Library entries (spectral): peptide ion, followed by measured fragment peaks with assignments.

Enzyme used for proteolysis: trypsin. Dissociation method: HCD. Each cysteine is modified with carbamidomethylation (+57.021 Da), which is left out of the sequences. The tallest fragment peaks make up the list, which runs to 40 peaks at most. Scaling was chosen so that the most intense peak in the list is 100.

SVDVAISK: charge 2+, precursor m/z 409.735
moz 159.113 | abundance 100 | id a_2; moz 632.361 | abundance 39 | id y_6
moz 286.140 | abundance 30 | id internal DVA; moz 178.318 | abundance 25
moz 187.108 | abundance 23 | id b_2; moz 175.119 | abundance 22
moz 234.145 | abundance 21 | id y_2; moz 136.076 | abundance 13
moz 215.102 | abundance 13 | id internal VD; moz 288.203 | abundance 11
moz 503.293 | abundance 11; moz 418.266 | abundance 10 | id y_4
moz 110.071 | abundance 10; moz 347.229 | abundance 9 | id y_3
moz 129.102 | abundance 9 | id y_1-H2O; moz 120.081 | abundance 8
moz 147.113 | abundance 7 | id y_1; moz 130.065 | abundance 7
moz 250.119 | abundance 7; moz 517.334 | abundance 6 | id y_5
moz 143.118 | abundance 6; moz 303.178 | abundance 6
moz 302.134 | abundance 6 | id b_3; moz 387.271 | abundance 6
moz 401.287 | abundance 5; moz 399.224 | abundance 5 | id internal DVAI
moz 173.129 | abundance 4; moz 216.113 | abundance 4
moz 650.327 | abundance 4; moz 515.294 | abundance 4
moz 158.092 | abundance 4; moz 132.081 | abundance 4
moz 187.086 | abundance 4; moz 114.091 | abundance 4
moz 185.129 | abundance 3 | id internal AI; moz 586.369 | abundance 3
moz 286.151 | abundance 3; moz 216.134 | abundance 3 | id y_2-H2O
moz 130.086 | abundance 3 | id y_1-NH3; moz 270.124 | abundance 3
Confidence in the match: 99%

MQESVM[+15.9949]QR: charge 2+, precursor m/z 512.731
moz 485.282 | abundance 100 | id y_4-CH4SO; moz 765.355 | abundance 76 | id y_6
moz 496.164 | abundance 69; moz 701.357 | abundance 55 | id y_6-CH4SO
moz 470.185 | abundance 49; moz 104.053 | abundance 48 | id imm(M)
moz 636.312 | abundance 37 | id y_5; moz 260.106 | abundance 29 | id b_2
moz 149.074 | abundance 26; moz 178.318 | abundance 24
moz 175.119 | abundance 21 | id y_1; moz 438.205 | abundance 20 | id y_7-H2O 2+
moz 572.314 | abundance 19 | id y_5-CH4SO; moz 409.219 | abundance 16
moz 243.079 | abundance 15 | id b_2-NH3; moz 136.075 | abundance 14
moz 812.389 | abundance 13; moz 546.278 | abundance 13
moz 270.105 | abundance 13; moz 503.726 | abundance 13 | id p-H2O 2+
moz 876.388 | abundance 13 | id y_7-NH3; moz 129.102 | abundance 12
moz 450.212 | abundance 12 | id y_3; moz 893.414 | abundance 11 | id y_7
moz 780.379 | abundance 10; moz 549.281 | abundance 9 | id y_4
moz 829.415 | abundance 9 | id y_7-CH4SO; moz 110.071 | abundance 9
moz 709.341 | abundance 9; moz 503.230 | abundance 9
moz 303.177 | abundance 8 | id y_2; moz 269.124 | abundance 8
moz 495.213 | abundance 7; moz 244.165 | abundance 7
moz 286.150 | abundance 7 | id y_2-NH3; moz 298.103 | abundance 7
moz 747.345 | abundance 7 | id y_6-H2O; moz 389.148 | abundance 6 | id b_3
moz 406.206 | abundance 6; moz 708.340 | abundance 6
Confidence in the match: 99%

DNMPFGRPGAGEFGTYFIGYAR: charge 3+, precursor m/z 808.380
moz 1032.009 | abundance 100 | id y_19 2+; moz 230.077 | abundance 42 | id b_2
moz 1208.713 | abundance 25; moz 1086.639 | abundance 21
moz 604.861 | abundance 18; moz 712.460 | abundance 17
moz 726.393 | abundance 16 | id y_6; moz 178.318 | abundance 14
moz 1147.573 | abundance 14; moz 466.241 | abundance 13 | id y_4
moz 1047.523 | abundance 12 | id y_9; moz 908.473 | abundance 12
moz 1023.503 | abundance 11 | id y_19-NH3 2+; moz 889.456 | abundance 10 | id y_7
moz 983.482 | abundance 10 | id y_18 2+; moz 579.325 | abundance 8 | id y_5
moz 1023.003 | abundance 7 | id y_19-H2O 2+; moz 910.450 | abundance 7 | id y_17 2+ isotope
moz 1097.529 | abundance 6 | id y_20 2+; moz 909.949 | abundance 6 | id y_17 2+
moz 999.608 | abundance 6; moz 175.119 | abundance 6 | id y_1
moz 302.150 | abundance 6 | id internal PFG; moz 1111.660 | abundance 6
moz 202.082 | abundance 5 | id a_2; moz 1229.534 | abundance 5 | id b_12
moz 869.426 | abundance 5; moz 1194.591 | abundance 5 | id y_10
moz 267.116 | abundance 4; moz 1605.762 | abundance 4 | id y_15
moz 965.017 | abundance 4; moz 990.502 | abundance 4 | id y_8
moz 912.576 | abundance 4; moz 1000.853 | abundance 4
moz 213.050 | abundance 4 | id b_2-NH3; moz 1096.591 | abundance 4
moz 233.165 | abundance 4; moz 971.158 | abundance 4
moz 651.381 | abundance 4; moz 843.504 | abundance 4
Confidence in the match: 99%